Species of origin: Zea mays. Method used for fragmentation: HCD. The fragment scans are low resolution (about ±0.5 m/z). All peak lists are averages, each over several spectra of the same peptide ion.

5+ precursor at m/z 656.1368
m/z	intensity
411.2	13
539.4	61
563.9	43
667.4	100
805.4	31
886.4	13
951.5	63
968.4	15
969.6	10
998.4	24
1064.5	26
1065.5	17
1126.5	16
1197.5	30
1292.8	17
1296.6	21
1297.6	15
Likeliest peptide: NDWSRPEIQAVYDSPLLDLLFHGAQVHR - 0.90
Modifications: none
Formula: C148H222N42O43
Monoisotopic mass: 3275.6476 Da
Matched intensity: 87%
Bond coverage: 9 of 27
Order taken from the database: N1-I8, Y12-L17, D18-L19, F21-H22, G23-Q25, V26-R28
Ions assigned:
411.2  y3
667.4  y6
951.5  y8
1064.5  y9
1292.8  y11
998.4  b8
1126.5  b9
563.9  b9^2
1197.5  b10
1296.6  b11
539.4  y4 or y14^3
1065.5  y9+i
1297.6  b11+i